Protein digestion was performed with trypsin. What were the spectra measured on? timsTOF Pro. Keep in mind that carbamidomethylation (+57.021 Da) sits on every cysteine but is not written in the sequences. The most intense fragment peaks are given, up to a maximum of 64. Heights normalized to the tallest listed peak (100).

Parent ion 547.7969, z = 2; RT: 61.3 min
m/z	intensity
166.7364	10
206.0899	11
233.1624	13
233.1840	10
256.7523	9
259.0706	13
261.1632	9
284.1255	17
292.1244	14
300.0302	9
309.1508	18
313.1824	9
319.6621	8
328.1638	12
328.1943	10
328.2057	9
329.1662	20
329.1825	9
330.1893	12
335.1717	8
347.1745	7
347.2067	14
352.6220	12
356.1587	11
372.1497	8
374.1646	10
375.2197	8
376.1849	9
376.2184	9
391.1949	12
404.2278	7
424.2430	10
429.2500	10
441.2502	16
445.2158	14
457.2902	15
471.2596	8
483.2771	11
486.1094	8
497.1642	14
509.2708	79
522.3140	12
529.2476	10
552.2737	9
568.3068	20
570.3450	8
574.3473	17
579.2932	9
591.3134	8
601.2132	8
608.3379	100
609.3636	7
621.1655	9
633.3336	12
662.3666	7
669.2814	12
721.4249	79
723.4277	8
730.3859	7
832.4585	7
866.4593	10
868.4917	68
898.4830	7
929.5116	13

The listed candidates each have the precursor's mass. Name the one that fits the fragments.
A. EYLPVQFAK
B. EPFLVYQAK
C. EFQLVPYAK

Which one? B, EPFLVYQAK. Matched b and y ions stand at 2 for A, 6 for B and 1 for C.

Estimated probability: 99%
Fragment annotation: 608.34 = y5, 509.27 = y4, 721.42 = y6, 868.49 = y7, 568.31 = b5-H2O, 391.19 = int. VYQ, 356.16 = b3-H2O, 483.28 = y8²⁺, 374.16 = b3, 329.18 = y3-NH3, 591.31 = y5-NH3